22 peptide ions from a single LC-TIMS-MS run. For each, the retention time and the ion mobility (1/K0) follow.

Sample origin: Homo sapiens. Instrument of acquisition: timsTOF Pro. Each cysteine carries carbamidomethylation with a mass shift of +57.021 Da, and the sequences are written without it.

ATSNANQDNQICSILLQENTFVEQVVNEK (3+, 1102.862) RT 102.7 min; 1/K0 = 1.099
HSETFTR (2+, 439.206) RT 0.1 min; 1/K0 = 0.802
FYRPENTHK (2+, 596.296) RT 10.5 min; 1/K0 = 0.912
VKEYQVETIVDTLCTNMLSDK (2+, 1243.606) RT 84.4 min; 1/K0 = 1.334
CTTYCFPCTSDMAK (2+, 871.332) RT 49.3 min; 1/K0 = 1.081
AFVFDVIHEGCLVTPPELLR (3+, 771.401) RT 96.9 min; 1/K0 = 0.940
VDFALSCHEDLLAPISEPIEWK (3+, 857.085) RT 91.0 min; 1/K0 = 0.985
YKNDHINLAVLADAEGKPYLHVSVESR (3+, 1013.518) RT 61.6 min; 1/K0 = 1.100
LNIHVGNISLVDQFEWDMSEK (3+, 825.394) RT 90.1 min; 1/K0 = 0.964
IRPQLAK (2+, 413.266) RT 15.3 min; 1/K0 = 0.824
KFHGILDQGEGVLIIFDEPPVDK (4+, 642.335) RT 87.0 min; 1/K0 = 0.927
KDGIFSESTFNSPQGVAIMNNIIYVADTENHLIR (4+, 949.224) RT 102.1 min; 1/K0 = 1.077
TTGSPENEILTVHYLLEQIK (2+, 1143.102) RT 91.6 min; 1/K0 = 1.272
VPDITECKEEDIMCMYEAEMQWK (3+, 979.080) RT 85.1 min; 1/K0 = 1.027
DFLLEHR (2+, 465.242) RT 39.0 min; 1/K0 = 0.818
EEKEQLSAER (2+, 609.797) RT 13.9 min; 1/K0 = 0.910
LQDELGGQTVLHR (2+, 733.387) RT 39.7 min; 1/K0 = 1.057
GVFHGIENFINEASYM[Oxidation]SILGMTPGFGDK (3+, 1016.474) RT 102.0 min; 1/K0 = 1.061
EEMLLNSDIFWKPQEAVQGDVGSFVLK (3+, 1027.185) RT 99.5 min; 1/K0 = 1.089
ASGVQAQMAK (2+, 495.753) RT 17.0 min; 1/K0 = 0.853
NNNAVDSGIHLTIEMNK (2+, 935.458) RT 54.5 min; 1/K0 = 1.169
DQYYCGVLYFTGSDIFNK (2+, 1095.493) RT 92.6 min; 1/K0 = 1.233